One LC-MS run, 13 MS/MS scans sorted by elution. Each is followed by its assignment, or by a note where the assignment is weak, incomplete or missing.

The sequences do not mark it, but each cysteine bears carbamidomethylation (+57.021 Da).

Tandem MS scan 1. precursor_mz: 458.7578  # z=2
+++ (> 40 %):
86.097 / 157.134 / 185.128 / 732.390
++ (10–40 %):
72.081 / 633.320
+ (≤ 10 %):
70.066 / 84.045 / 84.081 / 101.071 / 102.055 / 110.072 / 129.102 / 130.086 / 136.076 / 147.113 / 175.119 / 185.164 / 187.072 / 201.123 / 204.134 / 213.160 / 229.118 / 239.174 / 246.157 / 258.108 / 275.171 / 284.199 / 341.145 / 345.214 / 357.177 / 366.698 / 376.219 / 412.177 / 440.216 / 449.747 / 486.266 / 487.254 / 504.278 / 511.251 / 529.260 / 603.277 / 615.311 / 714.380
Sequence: ALVETLDR [fairly high]
Mods: none
Labelled peaks: y1 (175.119), y4 (504.278), y5 (633.320), y6 (732.390), y6(2+) (366.698), b2 (185.128), b3 (284.199), y4-H2O (486.266), y4-NH3 (487.254), y5-H2O (615.311), y6-H2O (714.380), a2 (157.134), LV-CO internal (185.164), VE-CO internal (201.123), LV internal (213.160), VE internal (229.118), Imm-V (72.081), Imm-E-H2O (84.045), Imm-L/I (86.097), Imm-E (102.055)

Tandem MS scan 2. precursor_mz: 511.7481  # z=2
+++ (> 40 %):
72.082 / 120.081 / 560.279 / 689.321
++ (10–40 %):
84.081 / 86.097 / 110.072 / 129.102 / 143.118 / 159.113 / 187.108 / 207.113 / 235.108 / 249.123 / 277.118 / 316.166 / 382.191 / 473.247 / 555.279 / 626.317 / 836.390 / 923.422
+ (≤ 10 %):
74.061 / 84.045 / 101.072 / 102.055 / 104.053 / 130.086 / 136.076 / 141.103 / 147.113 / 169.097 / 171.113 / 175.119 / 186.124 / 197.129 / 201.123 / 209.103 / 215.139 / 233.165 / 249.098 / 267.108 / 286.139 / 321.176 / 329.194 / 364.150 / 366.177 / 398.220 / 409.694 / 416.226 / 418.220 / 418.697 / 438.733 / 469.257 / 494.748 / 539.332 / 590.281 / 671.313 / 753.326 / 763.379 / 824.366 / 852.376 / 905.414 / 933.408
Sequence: VSFESGSGPR [high]
Mods: none
Labelled peaks: y1 (175.119), y3 (329.194), y4 (416.226), y5 (473.247), y6 (560.279), y7 (689.321), y8 (836.390), y8(2+) (418.697), y9 (923.422), b2 (187.108), y7-H2O (671.313), y8-H2O(2+) (409.694), y9-H2O (905.414), b2-H2O (169.097), b3-H2O (316.166), a2 (159.113), SF-CO internal (207.113), SF internal (235.108), FE-CO internal (249.123), FE internal (277.118), SFE internal (364.150), Imm-V (72.082), Imm-E-H2O (84.045), Imm-E (102.055), Imm-F (120.081)

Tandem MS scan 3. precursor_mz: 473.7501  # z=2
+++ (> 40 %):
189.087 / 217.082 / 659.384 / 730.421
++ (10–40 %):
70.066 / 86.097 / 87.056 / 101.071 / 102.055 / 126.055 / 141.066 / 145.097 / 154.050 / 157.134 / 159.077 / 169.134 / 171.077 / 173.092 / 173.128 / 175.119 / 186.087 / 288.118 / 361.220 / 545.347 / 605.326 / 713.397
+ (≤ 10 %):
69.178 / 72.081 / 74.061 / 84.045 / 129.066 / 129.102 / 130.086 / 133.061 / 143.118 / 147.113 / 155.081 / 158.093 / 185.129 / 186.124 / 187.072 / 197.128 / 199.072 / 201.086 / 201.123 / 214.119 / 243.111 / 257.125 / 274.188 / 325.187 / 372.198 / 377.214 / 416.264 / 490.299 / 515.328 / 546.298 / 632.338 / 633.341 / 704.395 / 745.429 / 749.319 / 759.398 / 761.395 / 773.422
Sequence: SEANALSVR [high]
Mods: none
Labelled peaks: y1 (175.119), y2 (274.188), y3 (361.220), y6 (659.384), y7 (730.421), b2 (217.082), b3 (288.118), y1-NH3 (158.093), y7-NH3 (713.397), b2-H2O (199.072), a2 (189.087), AL-CO internal (157.134), EA-CO internal (173.092), LS-CO internal (173.128), AL internal (185.129), AN internal (186.087), EA internal (201.086), LS internal (201.123), ANA internal (257.125), Imm-V (72.081), Imm-E-H2O (84.045), Imm-L/I (86.097), Imm-N (87.056), Imm-E (102.055)

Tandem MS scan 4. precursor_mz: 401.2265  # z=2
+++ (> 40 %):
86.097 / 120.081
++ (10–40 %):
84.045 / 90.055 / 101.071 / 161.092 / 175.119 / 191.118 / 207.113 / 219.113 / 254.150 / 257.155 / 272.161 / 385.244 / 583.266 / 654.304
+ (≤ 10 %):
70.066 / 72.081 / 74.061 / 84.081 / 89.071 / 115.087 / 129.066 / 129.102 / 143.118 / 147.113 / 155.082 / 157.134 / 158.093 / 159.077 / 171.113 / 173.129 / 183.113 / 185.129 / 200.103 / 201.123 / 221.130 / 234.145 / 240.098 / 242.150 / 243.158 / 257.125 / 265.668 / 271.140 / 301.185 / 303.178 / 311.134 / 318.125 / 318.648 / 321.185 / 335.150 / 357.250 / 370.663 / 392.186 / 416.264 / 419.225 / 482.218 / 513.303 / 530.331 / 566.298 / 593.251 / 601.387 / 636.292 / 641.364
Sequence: LSAIQQAA [high]
Mods: none
Labelled peaks: y1 (90.055), y2 (161.092), b2 (201.123), b3 (272.161), b4 (385.244), b5 (513.303), b6 (641.364), y3-H2O (271.140), b2-H2O (183.113), b3-H2O (254.150), a2 (173.129), a4 (357.250), Imm-Q-NH3 (84.045), Imm-L/I (86.097), Imm-Q (101.071)

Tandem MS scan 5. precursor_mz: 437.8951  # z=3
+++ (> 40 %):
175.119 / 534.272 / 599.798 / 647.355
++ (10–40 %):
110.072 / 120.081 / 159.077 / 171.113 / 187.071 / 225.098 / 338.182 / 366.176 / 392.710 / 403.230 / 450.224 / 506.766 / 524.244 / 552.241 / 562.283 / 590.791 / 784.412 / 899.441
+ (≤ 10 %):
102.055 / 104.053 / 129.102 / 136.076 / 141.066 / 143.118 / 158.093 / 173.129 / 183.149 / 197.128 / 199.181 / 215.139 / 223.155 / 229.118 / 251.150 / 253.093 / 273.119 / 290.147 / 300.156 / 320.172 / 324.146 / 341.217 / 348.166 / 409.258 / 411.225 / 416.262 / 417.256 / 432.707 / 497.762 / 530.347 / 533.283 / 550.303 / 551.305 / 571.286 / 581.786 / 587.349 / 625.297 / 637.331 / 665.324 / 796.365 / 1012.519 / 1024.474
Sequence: IGEIDHLMIDR [high]
Mods: none
Labelled peaks: y1 (175.119), y2 (290.147), y3 (403.230), y4 (534.272), y5 (647.355), y6 (784.412), y6(2+) (392.710), y7 (899.441), y7(2+) (450.224), y8 (1012.519), y8(2+) (506.766), y8(3+) (338.182), y9(2+) (571.286), y10(2+) (599.798), b2 (171.113), b3 (300.156), b6 (665.324), y1-NH3 (158.093), y2-NH3 (273.119), y8-H2O(2+) (497.762), y9-H2O(2+) (562.283), y10-H2O(2+) (590.791), a2 (143.118), a6 (637.331), GE-CO internal (159.077), GE internal (187.071), HL-CO internal (223.155), DH-CO internal (225.098), ID internal (229.118), HL internal (251.150), DH internal (253.093), IDH internal (366.176), Imm-E (102.055), Imm-M (104.053), Imm-H (110.072)

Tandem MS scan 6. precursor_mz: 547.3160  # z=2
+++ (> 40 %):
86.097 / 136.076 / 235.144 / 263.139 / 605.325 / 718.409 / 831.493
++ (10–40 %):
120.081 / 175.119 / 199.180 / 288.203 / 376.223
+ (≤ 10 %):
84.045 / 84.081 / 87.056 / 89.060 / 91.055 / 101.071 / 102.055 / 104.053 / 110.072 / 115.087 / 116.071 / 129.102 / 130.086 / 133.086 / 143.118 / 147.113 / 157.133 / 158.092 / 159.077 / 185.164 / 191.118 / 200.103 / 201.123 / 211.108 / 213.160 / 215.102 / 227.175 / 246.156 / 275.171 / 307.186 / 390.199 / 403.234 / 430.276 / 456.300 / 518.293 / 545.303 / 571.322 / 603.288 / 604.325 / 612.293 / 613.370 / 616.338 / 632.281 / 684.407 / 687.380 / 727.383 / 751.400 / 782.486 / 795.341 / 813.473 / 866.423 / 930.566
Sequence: YVLLSTELR [high]
Mods: none
Labelled peaks: y1 (175.119), y2 (288.203), y4 (518.293), y5 (605.325), y6 (718.409), y7 (831.493), y8 (930.566), b2 (263.139), b3 (376.223), y1-NH3 (158.092), a2 (235.144), VL-CO internal (185.164), LL-CO internal (199.180), LS internal (201.123), VL internal (213.160), LL internal (227.175), Imm-E-H2O (84.045), Imm-L/I (86.097), Imm-E (102.055), Imm-Y (136.076)

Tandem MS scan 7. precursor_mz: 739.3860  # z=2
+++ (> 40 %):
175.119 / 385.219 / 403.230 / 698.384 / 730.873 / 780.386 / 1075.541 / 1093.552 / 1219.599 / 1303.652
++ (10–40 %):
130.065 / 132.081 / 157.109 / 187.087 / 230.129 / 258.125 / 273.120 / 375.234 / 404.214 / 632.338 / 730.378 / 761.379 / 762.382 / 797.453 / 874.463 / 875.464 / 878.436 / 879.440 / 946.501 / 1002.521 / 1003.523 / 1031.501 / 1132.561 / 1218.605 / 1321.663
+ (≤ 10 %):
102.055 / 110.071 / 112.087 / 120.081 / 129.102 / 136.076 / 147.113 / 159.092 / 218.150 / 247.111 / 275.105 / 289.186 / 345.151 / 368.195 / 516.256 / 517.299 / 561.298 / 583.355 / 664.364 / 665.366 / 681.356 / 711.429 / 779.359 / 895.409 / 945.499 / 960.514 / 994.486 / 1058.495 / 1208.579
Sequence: RLDVVDVYDLDR [high]
Mods: none
Labelled peaks: y1 (175.119), y3 (403.230), y6 (780.386), y7 (895.409), y8 (994.486), y9 (1093.552), y10 (1208.579), y11 (1321.663), b3 (385.219), b5 (583.355), b6 (698.384), b7 (797.453), b8 (960.514), b9 (1075.541), b11 (1303.652), y1-H2O (157.109), y2-NH3 (273.120), y6-H2O (762.382), b3-NH3 (368.195), b6-NH3 (681.356), precursor-H2O(2+) (730.378), precursor-NH3(2+) (730.873), Imm-R-NH3 (112.087), Imm-Y (136.076)

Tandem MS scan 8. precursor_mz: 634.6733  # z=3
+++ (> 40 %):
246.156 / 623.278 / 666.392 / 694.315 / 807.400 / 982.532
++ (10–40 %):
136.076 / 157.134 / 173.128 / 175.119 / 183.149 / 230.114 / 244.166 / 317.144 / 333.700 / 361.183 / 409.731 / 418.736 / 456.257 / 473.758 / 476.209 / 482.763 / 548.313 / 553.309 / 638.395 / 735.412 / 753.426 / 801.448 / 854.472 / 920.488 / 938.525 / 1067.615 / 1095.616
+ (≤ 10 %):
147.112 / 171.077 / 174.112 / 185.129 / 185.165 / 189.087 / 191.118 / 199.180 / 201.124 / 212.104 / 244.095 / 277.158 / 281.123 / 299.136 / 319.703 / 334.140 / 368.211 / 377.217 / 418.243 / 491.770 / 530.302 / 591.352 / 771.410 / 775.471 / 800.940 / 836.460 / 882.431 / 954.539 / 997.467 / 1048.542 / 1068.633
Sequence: RGLEPISTQLLAFDDAR [low]; alternatively RGLEPLSTQLLAFDDAR [low]
Labelled peaks for the first candidate: y1 (175.119), y2 (246.156), y3 (361.183), y4 (476.209), y5 (623.278), y6 (694.315), y7 (807.400), y8 (920.488), y9 (1048.542), b4 (456.257), b5 (553.309), b5(2+) (277.158), b6 (666.392), b6(2+) (333.700), b7 (753.426), b7(2+) (377.217), b8 (854.472), b9 (982.532), b9(2+) (491.770), b10 (1095.616), b10(2+) (548.313), b7-H2O (735.412), b7-H2O(2+) (368.211), b8-H2O (836.460), b8-H2O(2+) (418.736), b9-H2O(2+) (482.763), a6 (638.395), a9 (954.539), a10 (1067.615), LA-CO internal (157.134), ST-H2O internal (171.077), IS-CO internal (173.128), LA internal (185.129), ST internal (189.087), IS internal (201.124), TQ-H2O internal (212.104), TQ internal (230.114), STQ-H2O internal (299.136), STQ internal (317.144), AFD internal (334.140)

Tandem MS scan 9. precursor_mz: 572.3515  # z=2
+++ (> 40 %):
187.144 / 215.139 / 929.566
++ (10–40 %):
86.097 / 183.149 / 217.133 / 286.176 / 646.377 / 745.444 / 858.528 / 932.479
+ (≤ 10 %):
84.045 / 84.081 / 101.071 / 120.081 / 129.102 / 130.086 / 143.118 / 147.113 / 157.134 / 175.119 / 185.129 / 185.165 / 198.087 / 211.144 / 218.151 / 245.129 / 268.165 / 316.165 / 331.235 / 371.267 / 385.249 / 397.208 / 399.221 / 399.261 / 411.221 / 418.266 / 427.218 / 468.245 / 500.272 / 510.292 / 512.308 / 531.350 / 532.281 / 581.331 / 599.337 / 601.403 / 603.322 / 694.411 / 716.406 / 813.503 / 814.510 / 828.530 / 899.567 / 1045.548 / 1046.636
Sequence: TLALVDLSIAK [high]
Mods: none
Labelled peaks: y1 (147.113), y2 (218.151), y3 (331.235), y4 (418.266), y5 (531.350), y6 (646.377), y7 (745.444), y8 (858.528), y9 (929.566), b2 (215.139), b3 (286.176), b4 (399.261), y1-H2O (129.102), y1-NH3 (130.086), b3-H2O (268.165), a2 (187.144), a4 (371.267), LA-CO internal (157.134), LA internal (185.129), ALVD internal (399.221), Imm-K-NH3 (84.081), Imm-L/I (86.097)

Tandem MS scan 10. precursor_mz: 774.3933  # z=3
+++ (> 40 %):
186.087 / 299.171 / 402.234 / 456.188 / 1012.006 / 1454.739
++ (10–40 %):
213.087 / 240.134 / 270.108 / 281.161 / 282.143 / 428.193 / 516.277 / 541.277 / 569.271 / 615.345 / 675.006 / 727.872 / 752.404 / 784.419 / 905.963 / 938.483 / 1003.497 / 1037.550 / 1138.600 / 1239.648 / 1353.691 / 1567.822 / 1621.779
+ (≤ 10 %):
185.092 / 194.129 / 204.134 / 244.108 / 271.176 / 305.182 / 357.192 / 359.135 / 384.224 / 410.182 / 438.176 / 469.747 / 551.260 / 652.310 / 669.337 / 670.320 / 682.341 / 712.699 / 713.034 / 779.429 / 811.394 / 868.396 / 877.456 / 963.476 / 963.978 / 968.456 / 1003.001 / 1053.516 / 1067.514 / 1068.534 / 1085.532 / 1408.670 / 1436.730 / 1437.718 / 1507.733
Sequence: NALPDGWITNTTVWHVNPTGK [high]
Mods: none
Labelled peaks: y2 (204.134), y3 (305.182), y4 (402.234), y5 (516.277), y6 (615.345), y7 (752.404), y8 (938.483), y8(2+) (469.747), y9 (1037.550), y10 (1138.600), y11 (1239.648), y12 (1353.691), y13 (1454.739), y13(2+) (727.872), y14 (1567.822), y14(2+) (784.419), y15(2+) (877.456), y16(2+) (905.963), y17(2+) (963.476), y18(2+) (1012.006), y18(3+) (675.006), y19(3+) (712.699), b2 (186.087), b3 (299.171), y4-H2O (384.224), y13-H2O (1436.730), y13-NH3 (1437.718), y18-H2O(2+) (1003.001), y18-NH3(2+) (1003.497), b3-H2O (281.161), b3-NH3 (282.143), a3 (271.176), PD-CO internal (185.092), PD internal (213.087), GW internal (244.108), PDG internal (270.108), GWI internal (357.192), DGW internal (359.135), PDGW internal (456.188), PDGWI internal (569.271), PDGWIT internal (670.320), y19(3+) M+1 (713.034), y17(2+) M+1 (963.978)

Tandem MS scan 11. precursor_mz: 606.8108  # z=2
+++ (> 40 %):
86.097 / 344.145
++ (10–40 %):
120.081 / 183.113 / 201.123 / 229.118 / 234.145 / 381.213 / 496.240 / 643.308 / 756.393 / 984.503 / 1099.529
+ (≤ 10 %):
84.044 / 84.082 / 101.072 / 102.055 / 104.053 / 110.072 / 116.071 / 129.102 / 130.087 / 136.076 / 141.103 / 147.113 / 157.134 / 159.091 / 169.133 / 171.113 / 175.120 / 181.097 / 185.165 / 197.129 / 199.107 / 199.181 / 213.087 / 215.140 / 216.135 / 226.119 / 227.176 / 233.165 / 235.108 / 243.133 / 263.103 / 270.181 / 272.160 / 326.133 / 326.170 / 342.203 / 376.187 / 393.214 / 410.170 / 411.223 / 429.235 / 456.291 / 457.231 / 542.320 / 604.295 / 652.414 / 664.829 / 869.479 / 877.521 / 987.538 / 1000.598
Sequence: LDDLLFDFSK [high]
Mods: none
Labelled peaks: y1 (147.113), y2 (234.145), y3 (381.213), y4 (496.240), y5 (643.308), y6 (756.393), y7 (869.479), y8 (984.503), y9 (1099.529), b2 (229.118), b3 (344.145), b4 (457.231), y1-H2O (129.102), y1-NH3 (130.087), y2-H2O (216.135), b3-H2O (326.133), a2 (201.123), a4 (429.235), LL-CO internal (199.181), LL internal (227.176), FS internal (235.108), FD internal (263.103), DLL internal (342.203), LFD internal (376.187), FDF internal (410.170), Imm-K-NH3 (84.082), Imm-L/I (86.097), Imm-F (120.081)

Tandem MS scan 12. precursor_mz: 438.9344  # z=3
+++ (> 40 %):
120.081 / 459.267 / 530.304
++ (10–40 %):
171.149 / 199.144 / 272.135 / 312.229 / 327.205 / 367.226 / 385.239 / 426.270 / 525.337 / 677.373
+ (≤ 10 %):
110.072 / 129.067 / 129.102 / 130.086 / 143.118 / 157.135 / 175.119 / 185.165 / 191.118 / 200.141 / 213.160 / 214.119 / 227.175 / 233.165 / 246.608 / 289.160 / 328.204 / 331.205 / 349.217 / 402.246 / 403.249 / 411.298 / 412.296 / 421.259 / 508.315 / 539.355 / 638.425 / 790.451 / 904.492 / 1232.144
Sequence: VVLVNIFAGINR [high]
Mods: none
Labelled peaks: y1 (175.119), y2 (289.160), y3 (402.246), y4 (459.267), y5 (530.304), y6 (677.373), y7 (790.451), y8 (904.492), b2 (199.144), b3 (312.229), b4 (411.298), b5 (525.337), b6 (638.425), y2-NH3 (272.135), b5-NH3 (508.315), a2 (171.149), AG internal (129.067), VL-CO internal (185.165), VL internal (213.160), VN internal (214.119), LVN internal (327.205), VLVN internal (426.270), Imm-F (120.081)

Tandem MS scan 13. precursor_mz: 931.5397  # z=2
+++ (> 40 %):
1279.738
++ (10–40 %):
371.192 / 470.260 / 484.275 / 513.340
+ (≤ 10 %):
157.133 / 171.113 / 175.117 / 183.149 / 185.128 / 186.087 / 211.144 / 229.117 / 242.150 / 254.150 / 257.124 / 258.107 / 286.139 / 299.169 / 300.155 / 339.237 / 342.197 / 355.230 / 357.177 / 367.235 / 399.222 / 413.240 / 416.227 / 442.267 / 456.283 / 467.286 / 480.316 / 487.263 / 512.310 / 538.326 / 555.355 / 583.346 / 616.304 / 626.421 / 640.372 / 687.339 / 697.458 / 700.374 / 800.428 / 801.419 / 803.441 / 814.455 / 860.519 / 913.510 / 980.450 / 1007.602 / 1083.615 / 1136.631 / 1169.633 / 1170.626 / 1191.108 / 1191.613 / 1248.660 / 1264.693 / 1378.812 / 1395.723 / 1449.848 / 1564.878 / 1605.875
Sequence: ALLDAVPVGIIIAEAPSGR [high]
Mods: none
Labelled peaks: y1 (175.117), y4 (416.227), y5 (487.263), y6 (616.304), y7 (687.339), y8 (800.428), y9 (913.510), y11 (1083.615), y13 (1279.738), y13(2+) (640.372), y14 (1378.812), y15 (1449.848), y16 (1564.878), b2 (185.128), b4 (413.240), b5 (484.275), b6 (583.346), a2 (157.133), a5 (456.283), AV internal (171.113), LD internal (229.117), PVG internal (254.150), DAV internal (286.139), LDA internal (300.155), AVPV internal (367.235), LDAV internal (399.222), PVGII internal (480.316)

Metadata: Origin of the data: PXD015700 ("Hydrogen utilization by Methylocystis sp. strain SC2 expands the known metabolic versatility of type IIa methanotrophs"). Sample: Methylocystis hydrogenophila. Proteins were subjected to digestion with trypsin. MS/MS acquired on Q Exactive.